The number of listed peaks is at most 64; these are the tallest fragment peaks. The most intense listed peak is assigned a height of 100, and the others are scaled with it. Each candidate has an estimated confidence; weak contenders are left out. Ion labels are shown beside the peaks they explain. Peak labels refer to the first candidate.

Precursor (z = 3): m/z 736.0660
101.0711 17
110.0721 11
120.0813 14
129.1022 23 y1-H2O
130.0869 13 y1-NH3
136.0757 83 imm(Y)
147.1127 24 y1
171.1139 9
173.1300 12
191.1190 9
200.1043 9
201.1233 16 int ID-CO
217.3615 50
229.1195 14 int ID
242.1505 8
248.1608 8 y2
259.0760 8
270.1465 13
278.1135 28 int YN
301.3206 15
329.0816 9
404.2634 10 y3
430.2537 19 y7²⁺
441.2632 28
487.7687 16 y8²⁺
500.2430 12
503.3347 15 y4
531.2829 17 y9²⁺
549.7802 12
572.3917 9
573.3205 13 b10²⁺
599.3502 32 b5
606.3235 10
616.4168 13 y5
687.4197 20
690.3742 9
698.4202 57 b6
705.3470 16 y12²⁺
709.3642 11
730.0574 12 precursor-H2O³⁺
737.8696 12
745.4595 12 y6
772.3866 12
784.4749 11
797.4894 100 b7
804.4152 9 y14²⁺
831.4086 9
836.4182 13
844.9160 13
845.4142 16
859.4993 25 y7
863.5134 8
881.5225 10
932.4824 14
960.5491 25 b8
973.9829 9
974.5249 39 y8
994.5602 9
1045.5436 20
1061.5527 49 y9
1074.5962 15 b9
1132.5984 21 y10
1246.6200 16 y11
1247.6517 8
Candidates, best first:
1. TRIIDVVYNASN[Deamidated]NELVRTK | secure
Elemental formula: C95H160N28O32; Precursor mass error: +0.4 ppm; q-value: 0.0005; Source protein: Small ribosomal subunit protein eS8 (Rps8, P62242); Protein positions: 76-94

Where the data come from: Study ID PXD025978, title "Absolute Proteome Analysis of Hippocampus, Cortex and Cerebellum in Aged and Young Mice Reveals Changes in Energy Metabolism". Taxonomy: Mus musculus. The sample: strain: C57BL/10J; extract: SDS lysate, MED FASP LysC and trypsin digest. The proteins had been digested by trypsin. How were the spectra acquired? On Q Exactive HF, using HCD.